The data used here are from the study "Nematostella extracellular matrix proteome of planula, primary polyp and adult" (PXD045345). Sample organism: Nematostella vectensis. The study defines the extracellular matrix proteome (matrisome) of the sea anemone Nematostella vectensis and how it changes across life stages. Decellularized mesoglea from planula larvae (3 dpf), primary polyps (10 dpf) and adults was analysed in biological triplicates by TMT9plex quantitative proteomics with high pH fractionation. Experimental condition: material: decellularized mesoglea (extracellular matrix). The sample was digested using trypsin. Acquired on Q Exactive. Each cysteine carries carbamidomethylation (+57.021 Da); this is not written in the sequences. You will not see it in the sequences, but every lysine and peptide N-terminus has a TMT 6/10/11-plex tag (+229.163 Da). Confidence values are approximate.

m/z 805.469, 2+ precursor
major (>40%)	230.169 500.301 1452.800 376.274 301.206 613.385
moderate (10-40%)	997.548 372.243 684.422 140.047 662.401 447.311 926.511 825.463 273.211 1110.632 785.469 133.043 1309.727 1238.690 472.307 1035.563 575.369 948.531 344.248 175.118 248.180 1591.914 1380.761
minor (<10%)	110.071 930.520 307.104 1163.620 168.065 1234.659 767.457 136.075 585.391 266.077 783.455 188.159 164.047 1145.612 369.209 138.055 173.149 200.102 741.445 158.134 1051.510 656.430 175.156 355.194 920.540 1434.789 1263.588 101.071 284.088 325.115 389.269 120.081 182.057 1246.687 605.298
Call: AAQLATYSQAK (high, 99%)
PTMs: only the fixed ones | Formula: C66[13C]8H122N16[15N]2O21 | Calculated monoisotopic mass: 1608.9241 Da | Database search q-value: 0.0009 | Protein: Mitochondrial 2-oxoglutarate/malate carrier protein (NEMVEDRAFT_v1g239058, A7RL59) | Location: 185-195 | Observed mass: 1608.923 Da | Residues whose order the peaks leave open: none
Peak assignments:
mz,ion
230.169,intact tag
500.301,b3
376.274,y1
301.206,b1
613.385,b4
997.548,y7
372.243,b2
684.422,b5
662.401,y4
447.311,y2
926.511,y6
825.463,y5
273.211,a1
1110.632,y8
785.469,b6
1309.727,y10
1238.690,y9
472.307,a3
1035.563,b8
575.369,y3
948.531,b7
344.248,a2
930.520,b7-H2O
1163.620,b9
1234.659,b10
767.457,b6-H2O
136.075,Y immonium
585.391,a4
1145.612,b9-H2O
200.102,int(AQ)
656.430,a5
920.540,a7
101.071,Q immonium